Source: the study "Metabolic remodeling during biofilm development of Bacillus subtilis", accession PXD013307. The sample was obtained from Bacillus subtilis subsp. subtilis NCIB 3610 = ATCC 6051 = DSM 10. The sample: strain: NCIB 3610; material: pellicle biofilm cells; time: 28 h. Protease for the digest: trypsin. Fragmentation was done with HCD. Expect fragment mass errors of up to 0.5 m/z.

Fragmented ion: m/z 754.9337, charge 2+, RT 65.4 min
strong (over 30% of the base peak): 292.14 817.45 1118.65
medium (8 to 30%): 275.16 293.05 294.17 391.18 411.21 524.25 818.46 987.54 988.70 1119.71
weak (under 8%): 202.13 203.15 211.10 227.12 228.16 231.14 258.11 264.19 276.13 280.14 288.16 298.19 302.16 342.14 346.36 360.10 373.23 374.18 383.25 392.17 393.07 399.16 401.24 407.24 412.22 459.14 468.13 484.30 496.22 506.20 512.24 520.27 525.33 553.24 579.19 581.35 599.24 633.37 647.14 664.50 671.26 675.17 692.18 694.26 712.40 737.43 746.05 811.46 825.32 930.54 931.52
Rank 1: YQVMGIPSLLIFK - near certain
Modified residues: none; Mass error: +3.7 ppm; Intensity explained: 66%; Backbone bonds with an ion: 9 of 12; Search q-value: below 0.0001; Protein: Thioredoxin-like protein YdbP (ydbP, P96611); Protein positions: 66-78; Organism: Bacillus subtilis; Neutral mass: 1507.853 Da; Residues the ladder does not order: Y1-Q2, P7-S8, F12-K13
Assigned peaks: 294.17 is y2+, 407.24 is y3+, 520.27 is y4+, 633.37 is y5+, 817.45 is y7+, 930.54 is y8+, 987.54 is y9+, 1118.65 is y10+, 292.14 is b2+, 391.18 is b3+, 579.19 is b5+, 275.16 is b2-NH3+, 373.23 is b3-H2O+, 264.19 is a2+, 746.05 is precursor-H2O++, 392.17 is b3+ 13C, 818.46 is y7+ 13C, 931.52 is y8+ 13C, 988.70 is y9+ 13C, 1119.71 is y10+ 13C